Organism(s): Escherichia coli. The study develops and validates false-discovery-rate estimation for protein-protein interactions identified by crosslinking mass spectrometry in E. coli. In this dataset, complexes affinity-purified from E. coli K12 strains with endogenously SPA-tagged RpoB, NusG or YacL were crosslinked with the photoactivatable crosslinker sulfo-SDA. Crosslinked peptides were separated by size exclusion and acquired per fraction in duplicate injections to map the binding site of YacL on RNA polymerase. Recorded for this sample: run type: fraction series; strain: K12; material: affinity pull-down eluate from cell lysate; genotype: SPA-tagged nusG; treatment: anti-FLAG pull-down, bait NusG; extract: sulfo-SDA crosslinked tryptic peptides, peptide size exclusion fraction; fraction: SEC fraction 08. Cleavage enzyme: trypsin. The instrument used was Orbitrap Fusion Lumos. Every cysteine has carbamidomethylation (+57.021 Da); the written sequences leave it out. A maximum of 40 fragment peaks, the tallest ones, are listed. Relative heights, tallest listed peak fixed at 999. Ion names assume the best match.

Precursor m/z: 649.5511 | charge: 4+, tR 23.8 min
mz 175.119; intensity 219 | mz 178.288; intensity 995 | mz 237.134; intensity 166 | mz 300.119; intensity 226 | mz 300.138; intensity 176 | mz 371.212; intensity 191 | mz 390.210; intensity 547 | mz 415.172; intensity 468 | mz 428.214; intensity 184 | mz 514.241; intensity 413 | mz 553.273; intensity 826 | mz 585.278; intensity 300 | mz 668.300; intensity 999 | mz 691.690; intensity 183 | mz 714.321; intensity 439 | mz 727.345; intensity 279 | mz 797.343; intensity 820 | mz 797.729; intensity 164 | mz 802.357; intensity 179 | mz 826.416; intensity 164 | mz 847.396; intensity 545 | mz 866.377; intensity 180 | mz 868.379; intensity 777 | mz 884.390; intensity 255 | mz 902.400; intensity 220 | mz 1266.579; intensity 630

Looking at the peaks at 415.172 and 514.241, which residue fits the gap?
The peaks are 99.069 apart, matching valine (V) with residue mass 99.068.

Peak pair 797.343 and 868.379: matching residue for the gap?
The step is 71.036; alanine (A) has residue mass 71.037 and matches it.

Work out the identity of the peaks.
- y5, 668.300
- y4, 553.273
- y6, 797.343
- y7, 868.379
- y11, 1266.579
- y3, 390.210
- y15^2, 847.396
- b3, 415.172
- b6, 714.321
- b4, 514.241
- b5, 585.278
- b8-H2O, 884.390
- internal-PDS, 300.119
- b8, 902.400
- y1, 175.119
- internal-PDSK, 428.214
- internal-PAM, 300.138
- internal-HV, 237.134

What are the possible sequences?
NYHVAESTPDSKPAMVAEDYTNR
Confidence: confident

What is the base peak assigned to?
Ion y5 is the peak at m/z 668.300: the last 5 residues (DYTNR), charge 1+.

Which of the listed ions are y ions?
y1, y3, y4, y5, y6, y7, y11 and y15.

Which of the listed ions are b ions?
b3, b4, b5, b6 and b8.